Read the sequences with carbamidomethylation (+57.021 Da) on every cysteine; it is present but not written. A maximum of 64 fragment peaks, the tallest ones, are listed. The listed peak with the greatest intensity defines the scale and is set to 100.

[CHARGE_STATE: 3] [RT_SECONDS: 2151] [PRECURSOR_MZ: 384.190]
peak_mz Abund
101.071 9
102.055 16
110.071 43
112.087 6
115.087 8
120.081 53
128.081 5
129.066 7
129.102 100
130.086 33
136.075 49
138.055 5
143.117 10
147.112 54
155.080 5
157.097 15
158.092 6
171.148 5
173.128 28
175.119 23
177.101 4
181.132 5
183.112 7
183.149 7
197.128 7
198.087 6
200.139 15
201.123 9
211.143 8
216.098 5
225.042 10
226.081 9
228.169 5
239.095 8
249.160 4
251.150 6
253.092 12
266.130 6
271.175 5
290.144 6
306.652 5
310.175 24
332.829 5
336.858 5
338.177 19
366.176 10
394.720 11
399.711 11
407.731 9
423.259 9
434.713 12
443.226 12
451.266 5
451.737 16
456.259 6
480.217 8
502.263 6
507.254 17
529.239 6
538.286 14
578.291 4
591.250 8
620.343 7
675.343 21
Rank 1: M[Oxidation]TNLHDIYK
Conf.: firm
Mods: oxidation on M1
Explained intensity: 50%
Backbone bonds with an ion: 8 of 8
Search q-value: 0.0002
Source protein: non-specific serine/threonine protein kinase (AXG93_2752s1760, A0A176VUW8)
Organism: Marchantia polymorpha
Order not shown by the fragments: none
Labelled peaks: 129.102 (y1-H2O+); 147.112 (y1+); 136.075 (Y immonium); 110.071 (H immonium); 130.086 (y1-NH3+); 310.175 (y2+); 675.343 (y5+); 338.177 (y5++); 451.737 (y7++); 538.286 (y4+); 443.226 (y7-NH3++); 394.720 (y6++); 366.176 (internal LHD); 423.259 (y3+); 480.217 (internal NLHD); 502.263 (y8++); 529.239 (internal HDIY)

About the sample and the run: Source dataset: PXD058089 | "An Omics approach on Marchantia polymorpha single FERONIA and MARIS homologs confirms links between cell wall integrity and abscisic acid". The sample comes from Marchantia polymorpha. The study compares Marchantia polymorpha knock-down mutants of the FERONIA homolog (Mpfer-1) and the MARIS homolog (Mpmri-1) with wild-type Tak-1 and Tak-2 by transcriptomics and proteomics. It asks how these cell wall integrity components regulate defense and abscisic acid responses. Recorded for this sample: run type: fraction series; material: thallus with rhizoids; pooled conditions: Tak-1, Tak-2, Mpfer-1, Mpmri-1; extract: strong cation exchange fractionation; fraction: SCX fraction 8. Digested with trypsin. Acquired on Q Exactive Plus with HCD.